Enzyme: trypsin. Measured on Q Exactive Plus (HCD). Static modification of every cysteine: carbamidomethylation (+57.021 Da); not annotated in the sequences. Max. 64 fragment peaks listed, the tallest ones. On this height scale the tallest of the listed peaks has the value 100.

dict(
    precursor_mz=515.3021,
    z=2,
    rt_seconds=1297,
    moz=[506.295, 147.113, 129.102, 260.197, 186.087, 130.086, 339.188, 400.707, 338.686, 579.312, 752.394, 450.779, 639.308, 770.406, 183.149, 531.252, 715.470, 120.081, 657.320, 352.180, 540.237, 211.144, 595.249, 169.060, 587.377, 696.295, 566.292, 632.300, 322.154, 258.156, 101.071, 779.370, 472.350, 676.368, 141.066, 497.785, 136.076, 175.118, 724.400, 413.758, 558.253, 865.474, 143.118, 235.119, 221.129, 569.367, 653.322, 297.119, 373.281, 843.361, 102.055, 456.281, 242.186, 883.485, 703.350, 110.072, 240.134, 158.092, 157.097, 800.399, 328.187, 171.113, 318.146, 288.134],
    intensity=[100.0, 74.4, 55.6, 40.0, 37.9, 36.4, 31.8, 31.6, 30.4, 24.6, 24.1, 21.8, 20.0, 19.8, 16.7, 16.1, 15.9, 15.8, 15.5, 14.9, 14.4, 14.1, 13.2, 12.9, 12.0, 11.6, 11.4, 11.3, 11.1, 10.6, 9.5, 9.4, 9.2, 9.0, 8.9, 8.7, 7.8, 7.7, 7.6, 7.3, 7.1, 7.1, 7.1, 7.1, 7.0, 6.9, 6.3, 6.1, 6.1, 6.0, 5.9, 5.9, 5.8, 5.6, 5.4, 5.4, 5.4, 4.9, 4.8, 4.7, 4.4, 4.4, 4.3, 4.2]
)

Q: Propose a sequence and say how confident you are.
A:
#1 EGQKDVILK (very high, 99%)

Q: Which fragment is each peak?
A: y1 +K (147.113), y2 +L (260.197), y3 +I (373.281), y4 +V (472.350), y5 +D (587.377), y6 +K (715.470), y8²⁺ +GQ (450.779), b5 (558.253), b6 +V (657.320), b7 +I (770.406), b8 +L (883.485), y1-H2O (129.102), y1-NH3 (130.086), y2-H2O (242.186), y5-H2O (569.367), y7-NH3²⁺ (413.758), b2-H2O (169.060), b3-H2O (297.119), b5-H2O (540.237), b6-H2O (639.308), b7-H2O (752.394), b8-H2O (865.474), a1 (102.055), prec-H2O²⁺ (506.295), internal-GQ-CO (158.092), internal-GQ (186.087), internal-DVI (328.187), internal-KDVI (456.281), imm(Q) (101.071)

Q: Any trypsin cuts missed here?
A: 1 skipped, after K4.

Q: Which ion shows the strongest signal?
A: The peak at m/z 506.295 comes from prec-H2O²⁺, that is, the whole peptide after loss of water.

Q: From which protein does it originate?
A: Enoyl reductase (ER) domain-containing protein (Mp_1g20080, A0AAF6AS50), residues 99 to 107 (not unique: other genes encoding it, 1).

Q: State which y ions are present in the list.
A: y1, y2, y3, y4, y5, y6 and y8.